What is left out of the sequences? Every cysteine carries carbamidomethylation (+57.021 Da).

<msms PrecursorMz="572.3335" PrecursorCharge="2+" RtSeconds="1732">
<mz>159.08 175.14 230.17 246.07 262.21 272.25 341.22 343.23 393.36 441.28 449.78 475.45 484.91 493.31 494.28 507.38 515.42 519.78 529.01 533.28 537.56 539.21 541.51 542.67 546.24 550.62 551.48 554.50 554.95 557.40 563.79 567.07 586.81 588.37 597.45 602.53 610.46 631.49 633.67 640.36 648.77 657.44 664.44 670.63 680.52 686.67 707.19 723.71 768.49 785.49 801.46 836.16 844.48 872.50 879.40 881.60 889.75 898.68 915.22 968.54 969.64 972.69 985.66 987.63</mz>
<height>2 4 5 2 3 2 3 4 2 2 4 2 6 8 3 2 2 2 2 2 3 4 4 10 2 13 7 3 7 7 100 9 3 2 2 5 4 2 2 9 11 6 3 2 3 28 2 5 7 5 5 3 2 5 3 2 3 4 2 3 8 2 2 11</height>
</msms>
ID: SASLKTGRAPR, 0.99
Modified residues: none | Chemical formula: C47H86N18O15 | Theoretical neutral mass: 1142.6520 Da | Precursor error: +0.4 ppm | Explained intensity: 48% | Order not fixed by the main ion series: S1-A2, G7-R8
Fragment assignments: y1 +R = 175.14 | y2 +P = 272.25 | y3 +A = 343.23 | y6 +TGR = 657.44 | y7 +K = 785.49 | y8 +L = 898.68 | y8 2+ = 449.78 | y9 +S = 985.66 | y9 2+ = 493.31 | b2 +SA = 159.08 | b3 +S = 246.07 | b6 +LKT = 588.37 | b8 +GR = 801.46 | b9 +A = 872.50 | b10 +P = 969.64 | y6-NH3 = 640.36 | y7-NH3 = 768.49 | y9-NH3 = 968.54 | b4-H2O = 341.22 | precursor-H2O 2+ = 563.79

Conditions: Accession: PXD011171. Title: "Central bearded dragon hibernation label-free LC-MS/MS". Origin (species): Pogona vitticeps. The proteins were cleaved with trypsin. Tandem mass spectra were obtained on Orbitrap Fusion Lumos. Fragment m/z values are accurate only to about 0.5.